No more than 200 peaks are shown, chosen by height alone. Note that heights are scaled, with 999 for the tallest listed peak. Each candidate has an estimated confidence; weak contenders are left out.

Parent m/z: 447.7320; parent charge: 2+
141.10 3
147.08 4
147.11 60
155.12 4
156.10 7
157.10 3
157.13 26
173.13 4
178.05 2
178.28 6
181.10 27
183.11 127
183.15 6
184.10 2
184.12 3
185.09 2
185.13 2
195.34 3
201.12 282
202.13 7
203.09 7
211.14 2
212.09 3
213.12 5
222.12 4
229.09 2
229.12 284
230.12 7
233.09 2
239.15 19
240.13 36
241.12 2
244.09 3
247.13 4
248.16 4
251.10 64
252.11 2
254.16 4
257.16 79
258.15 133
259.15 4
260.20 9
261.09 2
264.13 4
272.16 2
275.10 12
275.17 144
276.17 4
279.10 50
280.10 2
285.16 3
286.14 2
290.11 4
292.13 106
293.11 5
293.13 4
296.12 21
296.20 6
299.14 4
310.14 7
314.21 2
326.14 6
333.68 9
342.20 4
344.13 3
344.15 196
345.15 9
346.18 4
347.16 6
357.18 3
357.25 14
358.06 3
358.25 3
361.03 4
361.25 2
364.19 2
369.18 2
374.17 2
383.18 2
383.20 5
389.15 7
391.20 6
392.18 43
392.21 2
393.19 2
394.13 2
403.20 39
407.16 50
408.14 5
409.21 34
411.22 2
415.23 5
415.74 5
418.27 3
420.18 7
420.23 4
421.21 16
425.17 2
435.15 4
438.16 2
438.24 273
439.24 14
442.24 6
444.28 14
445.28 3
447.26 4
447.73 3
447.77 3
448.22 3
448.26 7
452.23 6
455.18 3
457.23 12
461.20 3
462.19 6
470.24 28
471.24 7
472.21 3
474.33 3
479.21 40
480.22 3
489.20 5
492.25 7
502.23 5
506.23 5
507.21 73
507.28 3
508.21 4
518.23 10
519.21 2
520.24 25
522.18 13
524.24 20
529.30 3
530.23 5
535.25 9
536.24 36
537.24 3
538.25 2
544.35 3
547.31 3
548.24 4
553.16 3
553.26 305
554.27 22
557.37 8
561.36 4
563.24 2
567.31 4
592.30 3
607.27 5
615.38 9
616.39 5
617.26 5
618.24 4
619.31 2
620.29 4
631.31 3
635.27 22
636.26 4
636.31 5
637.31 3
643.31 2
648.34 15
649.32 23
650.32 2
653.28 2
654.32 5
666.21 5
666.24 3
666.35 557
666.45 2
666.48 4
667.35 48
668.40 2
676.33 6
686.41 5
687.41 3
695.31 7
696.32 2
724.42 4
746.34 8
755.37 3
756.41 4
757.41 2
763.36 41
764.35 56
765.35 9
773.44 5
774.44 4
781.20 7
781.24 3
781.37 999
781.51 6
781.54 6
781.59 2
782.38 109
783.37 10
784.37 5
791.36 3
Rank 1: IDIDYQK (0.99)
Modified residues: none
Elemental formula: C40H63N9O14
Theoretical neutral mass: 893.4494 Da
Error: -0.0 ppm
Matched intensity: 78%
Bonds covered: 6 of 6
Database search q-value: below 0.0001
Order not shown by the fragments: none
Annotated peaks: 147.11 y1 | 201.12 a2 | 202.13 a2 13C | 229.12 b2 | 230.12 b2 13C | 251.10 internal DY-CO | 252.11 internal DY-CO 13C | 257.16 y2-H2O | 258.15 y2-NH3 | 259.15 y2-NH3 13C | 264.13 internal YQ-CO | 275.17 y2 | 276.17 y2 13C | 279.10 internal DY | 280.10 internal DY 13C | 292.13 internal YQ | 293.13 internal YQ 13C | 314.21 a3 | 333.68 y5^2+ | 342.20 b3 | 344.15 internal DID | 345.15 internal DID 13C | 392.18 internal IDY | 393.19 internal IDY 13C | 407.16 internal DYQ | 420.23 y3-H2O | 421.21 y3-NH3 | 438.24 y3 | 439.24 y3 13C | 447.73 precursor^2+ | 457.23 b4 | 507.21 internal DIDY | 508.21 internal DIDY 13C | 520.24 internal IDYQ | 535.25 y4-H2O | 536.24 y4-NH3 | 537.24 y4-NH3 13C | 553.26 y4 | 554.27 y4 13C | 592.30 a5 | 620.29 b5 | 648.34 y5-H2O | 649.32 y5-NH3 | 650.32 y5-NH3 13C | 666.35 y5 | 667.35 y5 13C | 763.36 y6-H2O | 764.35 y6-NH3 | 765.35 y6-NH3 13C | 781.37 y6
Probably co-isolated: GNYSLITK, 2+, precursor 448.25. Ions: 248.16 y2 | 361.25 y3 | 474.33 y4 | 561.36 y5 | 724.42 y6

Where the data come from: Species listed for the study: Homo sapiens and Mus musculus. Sample details: genotype: JMJD5 catalytically dead mutant. Protein digestion was performed with trypsin. The instrument in this experiment was Orbitrap Fusion Lumos; ions were fragmented by HCD.